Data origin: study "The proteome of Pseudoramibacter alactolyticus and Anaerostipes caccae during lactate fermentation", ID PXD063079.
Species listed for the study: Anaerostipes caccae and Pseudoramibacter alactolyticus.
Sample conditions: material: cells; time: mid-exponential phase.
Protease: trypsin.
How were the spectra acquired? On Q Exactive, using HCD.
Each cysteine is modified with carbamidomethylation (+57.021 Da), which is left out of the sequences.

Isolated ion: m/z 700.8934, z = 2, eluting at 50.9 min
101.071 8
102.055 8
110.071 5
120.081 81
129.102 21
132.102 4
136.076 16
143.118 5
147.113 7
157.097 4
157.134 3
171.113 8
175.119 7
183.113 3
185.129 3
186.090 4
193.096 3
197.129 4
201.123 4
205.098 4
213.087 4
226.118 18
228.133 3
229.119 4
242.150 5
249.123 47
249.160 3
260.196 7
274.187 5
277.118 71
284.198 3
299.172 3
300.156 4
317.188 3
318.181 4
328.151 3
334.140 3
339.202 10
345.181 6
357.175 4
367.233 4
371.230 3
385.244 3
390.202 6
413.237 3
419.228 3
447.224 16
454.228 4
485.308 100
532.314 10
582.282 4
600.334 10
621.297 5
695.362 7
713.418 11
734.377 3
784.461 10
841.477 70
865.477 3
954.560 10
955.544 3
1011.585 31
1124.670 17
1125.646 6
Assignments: y1 +K = 147.113, y2 +L = 260.196, y4 +PQ = 485.308, y5 +D = 600.334, y6 +L = 713.418, y7 +A = 784.461, y8 +G = 841.477, y9 +I = 954.560, y10 +G = 1011.585, y11 +L = 1124.670, b2 +FE = 277.118, b3 +L = 390.202, b4 +G = 447.224, y1-H2O = 129.102, y3-NH3 = 371.230, a2 = 249.123, a4 = 419.228, internal LG-CO = 143.118, internal AL-CO = 157.134, internal LG = 171.113, internal AL = 185.129, internal LD-CO = 201.123, internal DP = 213.087, internal PQ = 226.118, internal GIG = 228.133, internal LD = 229.119, internal QL = 242.150, internal LGI = 284.198, internal GIGA = 299.172, internal ELG = 300.156, internal PQL = 339.202, internal GALD = 357.175, internal ELGI = 413.237, internal LDPQ = 454.228, Imm-Q = 101.071, Imm-E = 102.055, Imm-F = 120.081
Candidate peptides: {"FELGIGALDPQLK": "99%"}
Calculated monoisotopic mass: 1399.7711 Da; Error: +0.8 ppm; Bonds covered: 10 of 12; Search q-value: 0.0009; Protein match: Argininosuccinate synthase (argG, E6MFI0); Position in protein: 129-141; Protein's organism: Pseudoramibacter alactolyticus; Measured neutral mass: 1399.772 Da